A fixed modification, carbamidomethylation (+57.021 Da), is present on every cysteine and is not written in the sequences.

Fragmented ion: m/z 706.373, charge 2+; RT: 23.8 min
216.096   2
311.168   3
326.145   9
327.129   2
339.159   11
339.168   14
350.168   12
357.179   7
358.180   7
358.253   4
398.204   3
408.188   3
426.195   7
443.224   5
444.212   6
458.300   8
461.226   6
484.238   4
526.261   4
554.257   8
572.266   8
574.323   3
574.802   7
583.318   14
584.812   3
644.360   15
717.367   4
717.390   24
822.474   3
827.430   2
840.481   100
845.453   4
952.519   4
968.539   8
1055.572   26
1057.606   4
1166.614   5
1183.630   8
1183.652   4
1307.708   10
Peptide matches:
1. EVQSQPVADTPLK 0.99
Modified residues: none
Monoisotopic mass: 1410.7355 Da
Bonds covered: 6 of 12
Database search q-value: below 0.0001
Residues whose order the peaks leave open: E1-V2, P6-V7, A8-D9, T10-K13
Labelled peaks:
- 216.096: QS internal
- 339.168: b3-18
- 357.179: b3
- 426.195: b4-18
- 443.224: VQSQ internal
- 444.212: b4
- 458.300: y4
- 484.238: PVADT internal
- 554.257: b5-18
- 572.266: b5
- 583.318: y11-18^2
- 644.360: y6
- 822.474: y8-18
- 840.481: y8
- 968.539: y9
- 1055.572: y10
- 1166.614: y11-17
- 1183.630: y11

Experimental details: The sample material stems from Caulobacter vibrioides NA1000. Sample details: strain: NA1000; medium: PYE. The digestion used trypsin. These spectra were measured on timsTOF Pro.